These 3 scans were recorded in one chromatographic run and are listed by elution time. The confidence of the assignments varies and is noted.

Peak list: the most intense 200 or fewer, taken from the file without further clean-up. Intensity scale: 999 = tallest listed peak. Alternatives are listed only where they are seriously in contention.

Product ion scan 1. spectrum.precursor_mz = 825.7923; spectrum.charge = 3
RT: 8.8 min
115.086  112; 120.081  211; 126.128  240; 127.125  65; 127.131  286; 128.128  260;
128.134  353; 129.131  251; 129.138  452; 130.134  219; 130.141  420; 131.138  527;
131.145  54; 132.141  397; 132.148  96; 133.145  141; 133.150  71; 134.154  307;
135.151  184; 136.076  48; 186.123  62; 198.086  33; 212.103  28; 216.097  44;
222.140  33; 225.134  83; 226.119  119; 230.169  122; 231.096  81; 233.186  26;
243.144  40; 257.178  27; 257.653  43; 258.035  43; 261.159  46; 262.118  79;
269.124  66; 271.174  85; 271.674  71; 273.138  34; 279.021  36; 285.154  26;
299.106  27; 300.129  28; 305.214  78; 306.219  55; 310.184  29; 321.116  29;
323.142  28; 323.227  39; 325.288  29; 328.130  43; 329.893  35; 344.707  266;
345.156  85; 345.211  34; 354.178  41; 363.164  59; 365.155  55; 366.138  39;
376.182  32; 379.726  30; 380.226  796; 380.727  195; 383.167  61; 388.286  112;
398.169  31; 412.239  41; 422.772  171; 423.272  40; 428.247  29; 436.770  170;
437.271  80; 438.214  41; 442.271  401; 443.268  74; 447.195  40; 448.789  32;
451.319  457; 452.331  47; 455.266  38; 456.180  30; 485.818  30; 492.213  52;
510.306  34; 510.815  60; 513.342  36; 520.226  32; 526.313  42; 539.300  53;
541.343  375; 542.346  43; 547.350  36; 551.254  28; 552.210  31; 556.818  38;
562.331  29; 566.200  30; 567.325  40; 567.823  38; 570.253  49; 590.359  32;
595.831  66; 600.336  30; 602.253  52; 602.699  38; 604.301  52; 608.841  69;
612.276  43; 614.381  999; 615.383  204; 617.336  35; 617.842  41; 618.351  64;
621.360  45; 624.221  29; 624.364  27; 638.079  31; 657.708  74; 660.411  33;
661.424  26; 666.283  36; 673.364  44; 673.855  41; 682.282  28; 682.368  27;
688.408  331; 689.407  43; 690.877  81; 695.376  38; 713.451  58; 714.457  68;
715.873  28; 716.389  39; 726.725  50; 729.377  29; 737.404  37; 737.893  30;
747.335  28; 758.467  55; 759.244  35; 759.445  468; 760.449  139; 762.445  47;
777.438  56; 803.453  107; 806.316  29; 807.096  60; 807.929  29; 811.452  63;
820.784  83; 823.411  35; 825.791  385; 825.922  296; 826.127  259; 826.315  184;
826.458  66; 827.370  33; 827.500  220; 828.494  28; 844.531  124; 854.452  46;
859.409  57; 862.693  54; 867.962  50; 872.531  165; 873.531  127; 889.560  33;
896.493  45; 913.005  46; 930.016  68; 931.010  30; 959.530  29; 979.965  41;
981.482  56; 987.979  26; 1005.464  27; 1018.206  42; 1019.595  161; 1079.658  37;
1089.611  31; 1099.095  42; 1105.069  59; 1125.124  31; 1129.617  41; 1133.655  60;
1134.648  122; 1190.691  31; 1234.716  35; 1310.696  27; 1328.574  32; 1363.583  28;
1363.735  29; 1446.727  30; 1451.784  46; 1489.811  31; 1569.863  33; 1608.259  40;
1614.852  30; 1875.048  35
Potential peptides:
1. (tmtpro)-HVFAIFNTEQ(deam)RNVYK(tmtpro) (weak)
2. (tmtpro)-HVFAIFNTEQRN(deam)VYK(tmtpro) (weak)
Protein's organism: Homo sapiens
Assignments for the first candidate: 614.381 = y2; 380.226 = b4²⁺; 131.138 = tag reporter; 759.445 = b4; 451.319 = y1; 129.138 = tag reporter; 130.141 = tag reporter; 442.271 = b1; 132.141 = tag reporter; 825.791 = prec³⁺; 541.343 = b2; 128.134 = tag reporter; 688.408 = b3; 134.154 = tag reporter; 127.131 = tag reporter; 344.707 = b3²⁺; 128.128 = tag reporter; 826.127 = prec³⁺ isotope; 129.131 = tag reporter; 126.128 = tag reporter; 827.500 = y4; 130.134 = tag reporter; 120.081 = imm F; 615.383 = y2 isotope; 380.727 = b4²⁺ isotope; 135.151 = tag reporter; 436.770 = b5²⁺; 872.531 = b5; 1019.595 = b6; 133.145 = tag reporter; 760.449 = b4 isotope; 873.531 = b5 isotope; 844.531 = a5; 132.148 = tag reporter; 345.156 = int FNT-H2O; 271.174 = b2²⁺; 231.096 = int TE; 437.271 = b5²⁺ isotope; 262.118 = int FN; 305.214 = tag ion; 133.150 = tag reporter; 608.841 = b8-H2O²⁺; 826.458 = prec³⁺ 2nd isotope; 127.125 = tag reporter; 363.164 = int FNT; 713.451 = y3; 131.145 = tag reporter; 136.076 = imm Y; 261.159 = int IF; 216.097 = int NT; 673.364 = b9-H2O²⁺; 689.407 = b3 isotope; 542.346 = b2 isotope; 673.855 = b9-NH3²⁺; 617.842 = b8²⁺; 567.325 = b7²⁺; 556.818 = y6²⁺; 567.823 = b7²⁺ isotope; 513.342 = a2; 510.306 = b6²⁺; 345.211 = b3²⁺ isotope; 198.086 = int NT-H2O; 660.411 = a3; 737.893 = b10-H2O²⁺; 1363.735 = b9; 682.368 = b9²⁺

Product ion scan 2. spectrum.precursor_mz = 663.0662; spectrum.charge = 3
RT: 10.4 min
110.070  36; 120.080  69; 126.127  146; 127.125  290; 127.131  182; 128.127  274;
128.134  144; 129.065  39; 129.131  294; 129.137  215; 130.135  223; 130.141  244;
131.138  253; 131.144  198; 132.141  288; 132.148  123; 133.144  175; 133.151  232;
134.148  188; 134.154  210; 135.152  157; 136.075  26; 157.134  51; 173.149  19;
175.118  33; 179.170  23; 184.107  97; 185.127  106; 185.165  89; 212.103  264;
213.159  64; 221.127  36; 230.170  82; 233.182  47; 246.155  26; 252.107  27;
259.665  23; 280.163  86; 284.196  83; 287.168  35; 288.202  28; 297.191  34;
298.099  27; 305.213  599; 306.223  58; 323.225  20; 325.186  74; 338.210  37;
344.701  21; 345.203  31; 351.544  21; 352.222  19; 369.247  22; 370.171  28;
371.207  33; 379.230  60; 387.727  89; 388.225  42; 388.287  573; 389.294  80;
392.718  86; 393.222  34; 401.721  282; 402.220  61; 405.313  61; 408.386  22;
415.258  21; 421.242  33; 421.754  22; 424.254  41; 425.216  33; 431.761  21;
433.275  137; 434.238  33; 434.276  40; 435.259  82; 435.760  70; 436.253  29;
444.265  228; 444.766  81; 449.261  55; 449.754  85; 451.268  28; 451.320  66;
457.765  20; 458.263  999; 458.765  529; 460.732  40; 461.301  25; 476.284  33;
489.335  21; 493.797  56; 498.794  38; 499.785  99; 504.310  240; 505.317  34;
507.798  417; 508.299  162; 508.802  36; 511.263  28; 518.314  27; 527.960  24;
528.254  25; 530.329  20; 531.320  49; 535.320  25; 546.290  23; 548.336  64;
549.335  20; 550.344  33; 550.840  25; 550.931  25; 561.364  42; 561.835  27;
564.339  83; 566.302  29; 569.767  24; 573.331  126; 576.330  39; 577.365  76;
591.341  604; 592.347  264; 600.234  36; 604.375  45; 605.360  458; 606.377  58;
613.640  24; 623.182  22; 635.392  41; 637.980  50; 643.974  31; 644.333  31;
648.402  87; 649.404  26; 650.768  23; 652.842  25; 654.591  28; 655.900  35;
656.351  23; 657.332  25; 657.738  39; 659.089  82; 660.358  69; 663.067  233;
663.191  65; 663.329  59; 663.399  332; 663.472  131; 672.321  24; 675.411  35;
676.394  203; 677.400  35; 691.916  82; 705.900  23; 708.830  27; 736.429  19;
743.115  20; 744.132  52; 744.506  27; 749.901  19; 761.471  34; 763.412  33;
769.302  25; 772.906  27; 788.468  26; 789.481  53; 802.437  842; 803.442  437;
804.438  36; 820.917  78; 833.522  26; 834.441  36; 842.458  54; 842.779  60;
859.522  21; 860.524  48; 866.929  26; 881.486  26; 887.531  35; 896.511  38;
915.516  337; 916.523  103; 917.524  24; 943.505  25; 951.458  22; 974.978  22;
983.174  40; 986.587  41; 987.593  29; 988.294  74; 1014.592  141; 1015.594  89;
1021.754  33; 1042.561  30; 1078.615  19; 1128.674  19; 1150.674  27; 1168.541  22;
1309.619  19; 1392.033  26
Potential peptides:
1. (tmtpro)-QASPNIVIALAGN(-nh3)K(tmtpro) (moderate)
Assignments: 802.437 = b5; 591.341 = b3; 305.213 = tag ion; 605.360 = y3; 803.442 = b5 isotope; 915.516 = b6; 663.399 = prec³⁺ isotope; 129.131 = tag reporter; 127.125 = tag reporter; 132.141 = tag reporter; 128.127 = tag reporter; 592.347 = b3 isotope; 131.138 = tag reporter; 130.141 = tag reporter; 504.310 = b2; 663.067 = prec³⁺; 133.151 = tag reporter; 130.135 = tag reporter; 129.137 = tag reporter; 134.154 = tag reporter; 676.394 = y4; 131.144 = tag reporter; 134.148 = tag reporter; 127.131 = tag reporter; 133.144 = tag reporter; 135.152 = tag reporter; 126.127 = tag reporter; 128.134 = tag reporter; 1014.592 = b7; 433.275 = b1; 573.331 = b3-H2O; 132.148 = tag reporter; 916.523 = b6 isotope; 1015.594 = b7 isotope; 284.196 = int VIA; 325.186 = int PNI; 451.320 = y1; 548.336 = y2; 789.481 = y5; 860.524 = y6; 424.254 = int PNIV; 434.276 = b1 isotope; 804.438 = b5 2nd isotope; 887.531 = a6; 677.400 = y4 isotope; 505.317 = b2 isotope; 370.171 = int ASPN; 917.524 = b6 2nd isotope; 369.247 = int IALA; 530.329 = y2-H2O; 549.335 = y2 isotope

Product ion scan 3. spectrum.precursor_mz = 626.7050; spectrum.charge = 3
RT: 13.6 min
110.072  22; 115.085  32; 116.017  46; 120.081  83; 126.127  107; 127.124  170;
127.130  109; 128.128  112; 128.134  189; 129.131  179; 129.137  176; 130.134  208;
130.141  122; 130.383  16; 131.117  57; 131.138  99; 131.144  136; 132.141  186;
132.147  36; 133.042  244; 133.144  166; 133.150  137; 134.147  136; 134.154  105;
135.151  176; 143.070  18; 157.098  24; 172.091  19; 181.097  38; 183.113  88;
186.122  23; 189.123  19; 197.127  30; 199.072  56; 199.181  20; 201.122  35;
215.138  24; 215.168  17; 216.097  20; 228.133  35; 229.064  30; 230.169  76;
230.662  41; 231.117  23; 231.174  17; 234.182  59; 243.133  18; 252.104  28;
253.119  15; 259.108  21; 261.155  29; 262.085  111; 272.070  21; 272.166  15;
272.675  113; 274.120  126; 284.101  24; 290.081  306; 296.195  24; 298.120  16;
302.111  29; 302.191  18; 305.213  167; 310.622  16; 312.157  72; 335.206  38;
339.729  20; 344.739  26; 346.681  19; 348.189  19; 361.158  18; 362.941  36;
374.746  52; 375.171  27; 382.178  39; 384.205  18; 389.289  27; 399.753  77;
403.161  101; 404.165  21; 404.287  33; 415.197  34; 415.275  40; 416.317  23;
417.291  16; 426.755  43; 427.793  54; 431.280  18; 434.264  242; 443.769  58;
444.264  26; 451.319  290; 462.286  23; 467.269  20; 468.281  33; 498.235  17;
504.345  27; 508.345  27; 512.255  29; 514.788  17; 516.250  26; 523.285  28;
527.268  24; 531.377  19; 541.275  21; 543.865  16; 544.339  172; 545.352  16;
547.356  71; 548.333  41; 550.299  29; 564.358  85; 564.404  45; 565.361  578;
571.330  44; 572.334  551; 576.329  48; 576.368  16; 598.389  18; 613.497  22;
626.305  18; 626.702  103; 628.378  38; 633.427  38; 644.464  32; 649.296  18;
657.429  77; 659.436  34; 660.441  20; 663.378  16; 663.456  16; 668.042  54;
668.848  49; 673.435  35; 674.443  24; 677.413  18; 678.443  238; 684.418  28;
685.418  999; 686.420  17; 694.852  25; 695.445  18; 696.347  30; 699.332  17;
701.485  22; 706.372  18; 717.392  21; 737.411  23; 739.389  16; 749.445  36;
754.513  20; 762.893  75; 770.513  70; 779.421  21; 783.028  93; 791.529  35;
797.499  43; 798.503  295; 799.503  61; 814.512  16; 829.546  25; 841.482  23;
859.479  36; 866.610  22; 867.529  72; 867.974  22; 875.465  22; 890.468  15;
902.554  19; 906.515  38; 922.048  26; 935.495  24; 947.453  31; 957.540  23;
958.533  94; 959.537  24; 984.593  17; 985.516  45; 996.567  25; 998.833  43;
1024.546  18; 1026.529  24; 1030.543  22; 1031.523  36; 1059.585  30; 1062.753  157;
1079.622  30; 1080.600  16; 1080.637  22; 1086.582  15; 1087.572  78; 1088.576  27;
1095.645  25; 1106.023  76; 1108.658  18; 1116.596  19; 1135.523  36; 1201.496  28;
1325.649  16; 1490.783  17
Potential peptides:
1. (tmtpro)-D(-h2o)GIILC(cam)ELINK(tmtpro) (strong)
Chemical formula: C72[13C]14H146N16[15N]4O23S
Calculated mass: 1877.0942 Da
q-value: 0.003
Protein's organism: Homo sapiens
Residues the ladder does not order: D1-I3
Assignments: 685.418 = b4; 565.361 = y2; 572.334 = b3; 290.081 = int C(cam)E; 798.503 = b5; 451.319 = y1; 133.042 = imm C(cam); 678.443 = y3; 130.134 = tag reporter; 128.134 = tag reporter; 132.141 = tag reporter; 129.131 = tag reporter; 129.137 = tag reporter; 135.151 = tag reporter; 544.339 = a3; 127.124 = tag reporter; 305.213 = tag ion; 133.144 = tag reporter; 133.150 = tag reporter; 134.147 = tag reporter; 131.144 = tag reporter; 274.120 = int LC(cam); 130.141 = tag reporter; 128.128 = tag reporter; 262.085 = int C(cam)E-CO; 127.130 = tag reporter; 126.127 = tag reporter; 134.154 = tag reporter; 626.702 = prec³⁺; 403.161 = int LC(cam)E; 131.138 = tag reporter; 958.533 = b6; 1087.572 = b7; 799.503 = b5 isotope; 548.333 = y2-NH3; 132.147 = tag reporter; 228.133 = int IN; 791.529 = y4; 1059.585 = a7; 1088.576 = b7 isotope; 516.250 = int ILC(cam)E; 215.138 = int EL-CO; 959.537 = b6 isotope; 272.070 = int C(cam)E-H2O; 404.165 = int LC(cam)E isotope; 339.729 = y3²⁺; 902.554 = y5-H2O; 243.133 = int EL; 686.420 = b4 isotope; 1080.600 = y6

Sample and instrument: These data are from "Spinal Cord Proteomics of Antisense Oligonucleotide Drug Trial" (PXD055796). organism=Homo sapiens. Recorded for this sample: run type: fraction series; material: spinal cord tissue; extract: high-pH reversed-phase peptide fraction; fraction: 28. Proteolytic enzyme: trypsin. The mass spectrometer used was Orbitrap Astral, with HCD as the fragmentation method.